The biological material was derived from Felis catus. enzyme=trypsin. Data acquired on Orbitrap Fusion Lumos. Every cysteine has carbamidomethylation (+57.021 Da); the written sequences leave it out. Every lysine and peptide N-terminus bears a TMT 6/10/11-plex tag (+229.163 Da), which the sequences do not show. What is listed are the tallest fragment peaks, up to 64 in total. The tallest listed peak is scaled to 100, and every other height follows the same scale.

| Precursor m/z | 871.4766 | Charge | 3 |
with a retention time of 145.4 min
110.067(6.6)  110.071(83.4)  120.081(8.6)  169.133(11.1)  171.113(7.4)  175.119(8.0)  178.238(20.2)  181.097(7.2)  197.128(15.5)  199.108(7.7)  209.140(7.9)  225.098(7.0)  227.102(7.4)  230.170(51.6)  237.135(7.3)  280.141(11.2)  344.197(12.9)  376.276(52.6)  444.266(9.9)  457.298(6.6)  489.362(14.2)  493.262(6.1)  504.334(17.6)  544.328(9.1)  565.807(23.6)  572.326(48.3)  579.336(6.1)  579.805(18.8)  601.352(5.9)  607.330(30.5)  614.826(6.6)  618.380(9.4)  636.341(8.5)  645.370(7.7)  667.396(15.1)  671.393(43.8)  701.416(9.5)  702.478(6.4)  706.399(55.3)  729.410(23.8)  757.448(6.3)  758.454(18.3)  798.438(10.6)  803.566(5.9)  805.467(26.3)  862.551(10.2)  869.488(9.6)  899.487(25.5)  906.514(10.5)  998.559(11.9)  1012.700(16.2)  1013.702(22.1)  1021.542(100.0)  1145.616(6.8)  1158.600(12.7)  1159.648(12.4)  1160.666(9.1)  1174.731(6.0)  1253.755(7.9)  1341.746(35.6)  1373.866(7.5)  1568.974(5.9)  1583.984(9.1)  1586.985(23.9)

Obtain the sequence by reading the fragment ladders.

Since the precursor at m/z 871.4766 has charge 3+, its neutral mass is 2611.408 Da.

Stepping through the y ions from the C-terminus, beginning from water plus a proton (19.018):
y1 376.276: +357.258 = K(+229.16)
y2 504.334: +128.058 = Q
y3 667.396: +163.062 = Y
y4 798.438: +131.042 = M
y5 899.487: +101.049 = T
y6 998.559: +99.072 = V
y7 1145.616: +147.057 = F
y9 1341.746: +196.130 = a mass that would fit P + V
From the end of the y ladder to the whole peptide (MH+): 1270.67 = a stretch that the mass alone does not identify

b ions, from the N-terminus, starting at a proton (1.007):
b2 444.266: +443.259 = a mass that would fit D + V, after taking off the terminal +229.16
b3 607.330: +163.064 = Y
b4 706.399: +99.069 = V
b5 805.467: +99.068 = V
b6 906.514: +101.047 = T
b7 1021.542: +115.028 = D
b8 1158.600: +137.058 = H

Across the two ladders, b 1158.600 to the complement of y 1341.746: 113.08 = L/I

So far the sequence reads (443.259 Da)YVVTDHL(196.130 Da)FVTMYQK, with masses in place of the unread parts. Read L as L or I.

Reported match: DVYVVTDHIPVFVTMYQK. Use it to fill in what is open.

[TMT6plex]-DV weighs 443.258, for the gap of 443.259.
PV weighs 196.121, for the gap of 196.130.
Whole peptide: calculated 2611.413 Da, measured 2611.408.

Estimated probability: 0.99
Interpreted peaks: imm(H) = 110.071; imm(F) = 120.081; internal PV-CO = 169.133; internal PV = 197.128; whole tag = 230.170; internal PVF = 344.197; y1 = 376.276; b2 = 444.266; y2 = 504.334; a3 = 579.336; b8^2 = 579.805; b3 = 607.330; b9^2 = 636.341; y3 = 667.396; b4 = 706.399; y4 = 798.438; b5 = 805.467; y5 = 899.487; b6 = 906.514; y6 = 998.559; b7 = 1021.542; y7 = 1145.616; b8 = 1158.600; y9 = 1341.746